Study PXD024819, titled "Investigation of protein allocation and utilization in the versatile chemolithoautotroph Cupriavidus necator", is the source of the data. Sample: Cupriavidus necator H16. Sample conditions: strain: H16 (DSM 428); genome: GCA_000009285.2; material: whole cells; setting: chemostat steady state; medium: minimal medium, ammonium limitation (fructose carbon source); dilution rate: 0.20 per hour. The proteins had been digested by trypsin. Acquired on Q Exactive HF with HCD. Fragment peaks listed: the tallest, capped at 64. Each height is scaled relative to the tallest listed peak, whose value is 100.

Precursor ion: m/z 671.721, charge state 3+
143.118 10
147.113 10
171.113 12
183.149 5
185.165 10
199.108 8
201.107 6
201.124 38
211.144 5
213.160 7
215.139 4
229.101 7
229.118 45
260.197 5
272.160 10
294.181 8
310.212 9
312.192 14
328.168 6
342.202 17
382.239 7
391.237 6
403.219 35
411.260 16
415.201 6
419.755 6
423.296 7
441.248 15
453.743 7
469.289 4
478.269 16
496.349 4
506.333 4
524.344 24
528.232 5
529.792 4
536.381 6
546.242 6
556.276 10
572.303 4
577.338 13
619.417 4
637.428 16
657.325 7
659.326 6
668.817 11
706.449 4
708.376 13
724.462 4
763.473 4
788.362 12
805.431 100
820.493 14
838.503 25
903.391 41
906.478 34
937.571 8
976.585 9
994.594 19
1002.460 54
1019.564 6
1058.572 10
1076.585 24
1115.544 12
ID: TPIVLISGGVGLTPMVSMLK
Conf.: 99%
Elemental formula: C91H161N21O25S2
Calculated monoisotopic mass: 2012.1414 Da
Bonds covered: 17 of 19
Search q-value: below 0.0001
Organism: Cupriavidus necator
Residues the ladder does not order: T1-P2
Peak annotations: 147.113 [y1]; 171.113 [a2]; 183.149 [internal PI-CO]; 185.165 [internal IV-CO]; 199.108 [b2]; 201.107 [internal PM-CO]; 201.124 [internal IS]; 211.144 [internal PI]; 213.160 [internal IV]; 215.139 [internal LT]; 229.101 [internal PM]; 260.197 [y2]; 272.160 [internal GLT]; 294.181 [b3-H2O]; 310.212 [internal PIV]; 312.192 [b3]; 328.168 [internal PMV]; 391.237 [y3]; 403.219 [y7++]; 411.260 [b4]; 415.201 [internal PMVS]; 423.296 [internal PIVL]; 453.743 [y8++]; 478.269 [y4]; 496.349 [a5]; 506.333 [b5-H2O]; 524.344 [b5]; 529.792 [y10-H2O++]; 536.381 [internal PIVLI]; 546.242 [internal PMVSM]; 577.338 [y5]; 619.417 [b6-H2O]; 637.428 [b6]; 659.326 [internal PMVSML]; 706.449 [b7-H2O]; 708.376 [y6]; 724.462 [b7]; 763.473 [b8-H2O]; 805.431 [y7]; 820.493 [b9-H2O]; 838.503 [b9]; 906.478 [y8]; 937.571 [b10]; 976.585 [b11-H2O]; 994.594 [b11]; 1019.564 [y9]; 1058.572 [y10-H2O]; 1076.585 [y10]